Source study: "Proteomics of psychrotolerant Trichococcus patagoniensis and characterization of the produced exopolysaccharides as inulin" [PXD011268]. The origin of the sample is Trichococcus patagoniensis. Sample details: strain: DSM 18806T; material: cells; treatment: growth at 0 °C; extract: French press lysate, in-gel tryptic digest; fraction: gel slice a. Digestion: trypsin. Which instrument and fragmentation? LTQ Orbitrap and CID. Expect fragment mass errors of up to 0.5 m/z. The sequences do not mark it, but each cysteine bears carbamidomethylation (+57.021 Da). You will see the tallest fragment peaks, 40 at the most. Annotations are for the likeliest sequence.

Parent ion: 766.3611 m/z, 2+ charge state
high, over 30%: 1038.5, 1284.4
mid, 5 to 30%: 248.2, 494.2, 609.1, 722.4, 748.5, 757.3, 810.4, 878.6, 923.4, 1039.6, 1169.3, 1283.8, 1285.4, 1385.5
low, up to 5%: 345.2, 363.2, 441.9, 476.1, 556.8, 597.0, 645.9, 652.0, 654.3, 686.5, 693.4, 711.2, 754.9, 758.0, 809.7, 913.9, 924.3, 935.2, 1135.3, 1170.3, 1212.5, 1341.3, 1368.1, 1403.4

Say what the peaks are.
248.2  y(2) +TK
363.2  y(3) +D
494.2  y(4) +M
609.1  y(5) +D
722.4  y(6) +L
878.6  y(8) +GV
935.2  y(9) +G
654.3  b(6)
711.2  b(7) +G
810.4  b(8) +V
923.4  b(9) +L
1038.5  b(10) +D
1169.3  b(11) +M
1284.4  b(12) +D
1385.5  b(13) +T
345.2  y(3)-H2O
476.1  y(4)-H2O
757.3  precursor-H2O^2
924.3  b(9) M+1
1039.6  b(10) M+1
1170.3  b(11) M+1
1285.4  b(12) M+1

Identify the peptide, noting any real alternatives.
  [-17.0265]-QEREAGGVLDMDTK (prob. 0.99)

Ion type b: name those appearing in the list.
b6, b7, b8, b9, b10, b11, b12 and b13.

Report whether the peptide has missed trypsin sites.
Missed cleavage count: 1; located after R3.

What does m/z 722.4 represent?
Assignment for m/z 722.4: y(6), i.e. the last 6 residues (LDMDTK), charge 1+.

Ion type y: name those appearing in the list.
y2, y3, y4, y5, y6, y8 and y9.